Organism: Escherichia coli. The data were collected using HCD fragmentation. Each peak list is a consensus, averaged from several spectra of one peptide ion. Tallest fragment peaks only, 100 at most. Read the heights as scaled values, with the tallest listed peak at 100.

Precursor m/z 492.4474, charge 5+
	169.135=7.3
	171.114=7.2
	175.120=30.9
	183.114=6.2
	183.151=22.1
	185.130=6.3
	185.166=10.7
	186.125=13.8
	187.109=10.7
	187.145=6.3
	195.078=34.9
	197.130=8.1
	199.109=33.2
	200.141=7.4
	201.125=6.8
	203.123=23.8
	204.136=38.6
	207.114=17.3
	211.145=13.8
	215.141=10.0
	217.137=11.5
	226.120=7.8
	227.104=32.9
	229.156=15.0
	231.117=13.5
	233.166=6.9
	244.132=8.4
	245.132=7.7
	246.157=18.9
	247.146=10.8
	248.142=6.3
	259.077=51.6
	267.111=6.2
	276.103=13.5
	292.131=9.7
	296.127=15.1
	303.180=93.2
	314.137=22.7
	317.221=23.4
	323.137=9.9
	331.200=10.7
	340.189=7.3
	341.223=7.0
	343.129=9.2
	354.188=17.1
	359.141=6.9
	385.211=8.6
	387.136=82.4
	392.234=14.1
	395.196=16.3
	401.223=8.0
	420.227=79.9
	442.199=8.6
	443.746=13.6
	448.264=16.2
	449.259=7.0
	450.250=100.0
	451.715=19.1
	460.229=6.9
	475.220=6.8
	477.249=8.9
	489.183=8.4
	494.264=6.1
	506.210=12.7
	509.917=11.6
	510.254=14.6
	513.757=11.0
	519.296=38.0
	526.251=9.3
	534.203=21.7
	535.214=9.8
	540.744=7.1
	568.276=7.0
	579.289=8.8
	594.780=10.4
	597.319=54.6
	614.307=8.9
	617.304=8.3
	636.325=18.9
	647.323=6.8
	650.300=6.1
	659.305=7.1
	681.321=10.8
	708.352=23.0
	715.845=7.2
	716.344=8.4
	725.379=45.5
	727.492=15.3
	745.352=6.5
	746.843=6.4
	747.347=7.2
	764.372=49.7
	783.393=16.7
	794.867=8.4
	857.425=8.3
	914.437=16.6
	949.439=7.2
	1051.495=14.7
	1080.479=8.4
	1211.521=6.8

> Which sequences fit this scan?
KAGYVPESVPLEHHMFGMMLGK
Certainty: 99%

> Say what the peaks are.
y2	204.136
y3	317.221
y4	448.264
y6	636.325
y7	783.393
y8	914.437
y9	1051.495
y9²⁺	526.251
y10²⁺	594.780
y11²⁺	659.305
y12²⁺	715.845
y13²⁺	764.372
y13³⁺	509.917
y15²⁺	857.425
y17³⁺	647.323
b2	200.141
b4	420.227
b5	519.296
y2-H2O	186.125
y2-NH3	187.109
y11-H2O²⁺	650.300
b2-NH3	183.114
a4	392.234
int. AGY	292.131
int. PES-H2O	296.127
int. PES	314.137
int. PLE	340.189
int. PLEH	477.249
int. PESVP	510.254
int. EHHM	535.214
int. PLEHH	614.307
int. PLEHHM	745.352
y12²⁺ M+1	716.344

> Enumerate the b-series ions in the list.
b2, b4 and b5.

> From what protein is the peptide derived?
Arginine--tRNA ligase (argS, P11875), residues 354 to 375.

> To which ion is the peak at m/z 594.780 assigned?
m/z 594.780 represents y10²⁺, namely the last 10 residues (HHMFGMMLGK), charge 2+.